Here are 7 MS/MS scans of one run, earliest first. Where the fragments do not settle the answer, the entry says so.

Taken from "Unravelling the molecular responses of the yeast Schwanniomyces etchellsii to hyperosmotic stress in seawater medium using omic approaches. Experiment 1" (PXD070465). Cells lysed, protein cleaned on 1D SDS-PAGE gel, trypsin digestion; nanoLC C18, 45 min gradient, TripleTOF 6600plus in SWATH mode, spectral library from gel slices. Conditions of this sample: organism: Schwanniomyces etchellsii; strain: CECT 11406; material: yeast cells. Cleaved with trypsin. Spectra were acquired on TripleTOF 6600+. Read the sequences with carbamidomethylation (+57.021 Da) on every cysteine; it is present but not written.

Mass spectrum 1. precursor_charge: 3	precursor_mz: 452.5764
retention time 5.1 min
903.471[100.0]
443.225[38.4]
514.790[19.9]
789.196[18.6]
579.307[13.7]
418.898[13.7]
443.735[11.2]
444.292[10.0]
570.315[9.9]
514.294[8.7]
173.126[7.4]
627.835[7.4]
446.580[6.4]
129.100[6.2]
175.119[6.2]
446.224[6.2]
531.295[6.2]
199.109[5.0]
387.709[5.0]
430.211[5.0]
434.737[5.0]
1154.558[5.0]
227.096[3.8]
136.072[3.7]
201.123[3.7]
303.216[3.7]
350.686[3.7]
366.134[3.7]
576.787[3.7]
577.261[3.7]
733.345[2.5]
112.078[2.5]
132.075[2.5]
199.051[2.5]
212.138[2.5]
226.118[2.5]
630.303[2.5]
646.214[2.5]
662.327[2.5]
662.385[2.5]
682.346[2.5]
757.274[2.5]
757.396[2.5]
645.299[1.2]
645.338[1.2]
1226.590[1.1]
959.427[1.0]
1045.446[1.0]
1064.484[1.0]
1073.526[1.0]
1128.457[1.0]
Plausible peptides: {"TPEPEKEEKLR": "medium"}
Explained peaks: 175.119 y1; 199.109 b2; 418.898 y10(3+); 446.580 prec-H2O(3+); 514.790 y8(2+); 570.315 y9-H2O(2+); 579.307 y9(2+); 627.835 y10(2+); 682.346 b6

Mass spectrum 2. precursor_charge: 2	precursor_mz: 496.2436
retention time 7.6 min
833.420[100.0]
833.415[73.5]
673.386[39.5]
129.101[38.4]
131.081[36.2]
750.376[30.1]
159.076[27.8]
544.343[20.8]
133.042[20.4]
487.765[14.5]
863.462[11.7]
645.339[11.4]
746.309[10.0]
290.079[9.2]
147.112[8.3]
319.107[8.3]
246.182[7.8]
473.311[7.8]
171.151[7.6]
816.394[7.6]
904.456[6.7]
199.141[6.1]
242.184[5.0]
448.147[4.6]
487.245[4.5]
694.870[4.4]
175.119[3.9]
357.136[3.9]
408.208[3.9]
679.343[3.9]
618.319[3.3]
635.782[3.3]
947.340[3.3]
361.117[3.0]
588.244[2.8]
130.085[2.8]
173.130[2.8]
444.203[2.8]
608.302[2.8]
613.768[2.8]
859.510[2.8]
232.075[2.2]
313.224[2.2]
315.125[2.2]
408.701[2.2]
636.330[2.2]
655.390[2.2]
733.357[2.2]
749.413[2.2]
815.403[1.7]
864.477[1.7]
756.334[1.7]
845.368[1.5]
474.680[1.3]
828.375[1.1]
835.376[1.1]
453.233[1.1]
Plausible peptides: {"SACEANIVK": "fairly high"}
Calculated monoisotopic mass: 990.4804 Da | Precursor error: -7.8 ppm
Explained peaks: 129.101 y1-H2O; 130.085 y1-NH3; 131.081 a2; 133.042 imm C(cam); 147.112 y1; 159.076 b2; 232.075 int(AC); 246.182 y2; 290.079 int(CE); 319.107 b3; 361.117 int(ACE); 408.208 y7-H2O(2+); 408.701 y7-NH3(2+); 448.147 b4; 473.311 y4; 487.245 prec-H2O(2+); 544.343 y5; 655.390 y6-H2O; 673.386 y6; 746.309 b7; 815.403 y7-H2O; 816.394 y7-NH3; 833.420 y7; 845.368 b8; 904.456 y8

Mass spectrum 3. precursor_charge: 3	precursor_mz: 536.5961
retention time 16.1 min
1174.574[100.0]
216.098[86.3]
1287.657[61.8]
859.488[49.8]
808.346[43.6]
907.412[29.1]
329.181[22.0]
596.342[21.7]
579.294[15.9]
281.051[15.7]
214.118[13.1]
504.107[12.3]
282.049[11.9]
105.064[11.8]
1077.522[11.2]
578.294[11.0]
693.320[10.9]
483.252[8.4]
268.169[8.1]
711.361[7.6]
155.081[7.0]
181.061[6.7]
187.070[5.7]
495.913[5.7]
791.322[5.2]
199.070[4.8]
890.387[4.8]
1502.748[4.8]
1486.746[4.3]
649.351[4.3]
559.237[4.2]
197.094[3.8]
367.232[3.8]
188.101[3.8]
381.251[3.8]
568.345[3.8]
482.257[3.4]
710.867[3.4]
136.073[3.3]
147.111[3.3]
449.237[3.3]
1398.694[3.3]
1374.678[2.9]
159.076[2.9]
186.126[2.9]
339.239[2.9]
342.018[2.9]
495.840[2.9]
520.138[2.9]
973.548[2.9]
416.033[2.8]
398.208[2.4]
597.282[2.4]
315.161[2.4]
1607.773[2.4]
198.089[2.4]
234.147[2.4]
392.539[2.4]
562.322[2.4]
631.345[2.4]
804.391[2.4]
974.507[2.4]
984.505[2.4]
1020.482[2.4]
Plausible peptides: none found

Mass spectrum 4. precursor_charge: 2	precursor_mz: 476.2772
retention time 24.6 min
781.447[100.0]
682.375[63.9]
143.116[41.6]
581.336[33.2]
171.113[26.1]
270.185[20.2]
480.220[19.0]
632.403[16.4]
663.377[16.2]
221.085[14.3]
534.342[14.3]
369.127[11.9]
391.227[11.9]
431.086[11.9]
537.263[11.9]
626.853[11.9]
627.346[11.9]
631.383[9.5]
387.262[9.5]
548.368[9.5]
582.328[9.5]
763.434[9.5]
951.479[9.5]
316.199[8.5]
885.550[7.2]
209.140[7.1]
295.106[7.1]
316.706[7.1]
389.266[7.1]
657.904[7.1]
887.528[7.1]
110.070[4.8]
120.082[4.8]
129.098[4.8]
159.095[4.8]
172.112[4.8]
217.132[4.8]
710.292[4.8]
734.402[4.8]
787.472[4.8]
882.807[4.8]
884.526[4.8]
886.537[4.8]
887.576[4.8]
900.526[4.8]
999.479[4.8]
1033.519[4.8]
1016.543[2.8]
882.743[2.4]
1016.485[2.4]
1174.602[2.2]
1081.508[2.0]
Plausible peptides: unidentified

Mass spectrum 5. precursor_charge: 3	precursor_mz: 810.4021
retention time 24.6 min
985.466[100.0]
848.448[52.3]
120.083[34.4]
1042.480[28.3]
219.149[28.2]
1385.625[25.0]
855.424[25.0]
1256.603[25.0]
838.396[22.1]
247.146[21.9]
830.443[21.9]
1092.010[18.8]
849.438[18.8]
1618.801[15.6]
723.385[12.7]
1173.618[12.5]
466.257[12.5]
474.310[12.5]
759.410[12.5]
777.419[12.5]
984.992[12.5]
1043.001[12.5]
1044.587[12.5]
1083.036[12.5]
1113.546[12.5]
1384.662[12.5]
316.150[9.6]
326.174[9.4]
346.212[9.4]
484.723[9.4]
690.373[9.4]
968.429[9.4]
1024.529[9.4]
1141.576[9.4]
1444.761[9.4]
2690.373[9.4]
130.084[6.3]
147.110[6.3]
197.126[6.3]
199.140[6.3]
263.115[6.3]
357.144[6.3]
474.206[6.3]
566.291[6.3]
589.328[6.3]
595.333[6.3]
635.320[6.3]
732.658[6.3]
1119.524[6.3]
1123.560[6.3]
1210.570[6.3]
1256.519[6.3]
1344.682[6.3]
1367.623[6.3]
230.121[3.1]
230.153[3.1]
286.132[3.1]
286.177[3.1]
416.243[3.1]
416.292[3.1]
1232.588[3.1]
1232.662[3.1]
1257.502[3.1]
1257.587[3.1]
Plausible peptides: not identified

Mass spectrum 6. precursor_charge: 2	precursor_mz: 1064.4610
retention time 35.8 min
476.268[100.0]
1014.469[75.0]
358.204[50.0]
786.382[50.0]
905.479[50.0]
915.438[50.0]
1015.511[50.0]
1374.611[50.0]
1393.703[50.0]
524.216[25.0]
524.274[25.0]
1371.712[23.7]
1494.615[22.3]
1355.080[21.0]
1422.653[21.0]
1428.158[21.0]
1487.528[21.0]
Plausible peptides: {"DFEFGCDGSVVEFYPGFR": "low"}
Explained peaks: 476.268 y4; 786.382 y6; 915.438 y7

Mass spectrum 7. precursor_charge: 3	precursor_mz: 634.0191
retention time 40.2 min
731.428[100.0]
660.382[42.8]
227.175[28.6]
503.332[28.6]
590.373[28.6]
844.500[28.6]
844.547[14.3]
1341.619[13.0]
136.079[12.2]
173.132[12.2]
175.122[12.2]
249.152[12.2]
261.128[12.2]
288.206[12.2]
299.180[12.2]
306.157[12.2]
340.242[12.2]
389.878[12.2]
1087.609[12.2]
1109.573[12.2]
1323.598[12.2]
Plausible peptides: {"IIIPDQNDFLAILDATK": "fairly high"}
Calculated monoisotopic mass: 1899.0353 Da | Precursor error: +0.1 ppm
Explained peaks: 227.175 b2; 660.382 y6; 731.428 y7; 844.500 y8